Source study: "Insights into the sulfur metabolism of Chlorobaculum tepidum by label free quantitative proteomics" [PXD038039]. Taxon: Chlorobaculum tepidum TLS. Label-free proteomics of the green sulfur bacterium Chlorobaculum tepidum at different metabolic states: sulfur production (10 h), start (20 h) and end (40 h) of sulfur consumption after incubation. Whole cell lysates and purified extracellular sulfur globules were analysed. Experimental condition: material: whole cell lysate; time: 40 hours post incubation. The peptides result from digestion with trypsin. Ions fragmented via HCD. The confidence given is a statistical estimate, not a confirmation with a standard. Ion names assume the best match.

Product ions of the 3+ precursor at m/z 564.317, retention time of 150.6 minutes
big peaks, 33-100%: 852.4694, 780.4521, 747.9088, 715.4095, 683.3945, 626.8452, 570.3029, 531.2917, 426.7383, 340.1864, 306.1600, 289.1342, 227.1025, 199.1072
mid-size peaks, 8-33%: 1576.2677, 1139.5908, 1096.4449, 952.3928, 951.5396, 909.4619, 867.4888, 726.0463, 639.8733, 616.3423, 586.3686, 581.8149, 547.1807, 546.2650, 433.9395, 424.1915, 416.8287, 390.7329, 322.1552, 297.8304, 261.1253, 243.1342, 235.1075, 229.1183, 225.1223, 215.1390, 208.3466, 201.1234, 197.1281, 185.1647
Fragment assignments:
y10 2+	570.3029
y14 3+	531.2917
y11 2+	626.8452
y7	852.4694
y6	715.4095
y13 2+	747.9088
internal PEL	340.1864
y7 2+	426.7383
y10	1139.5908
b2	197.1281
y8	951.5396
y5	586.3686
Candidates:
* VPELLGMVHEQGLLR [99%]
PTMs: none
Monoisotopic mass: 1689.9236 Da
Bonds covered: 8 of 14
Taxon: Chlorobaculum tepidum
Precursor neutral mass: 1689.929 Da
Order not shown by the fragments: E3-L4, G6-M7, Q11-R15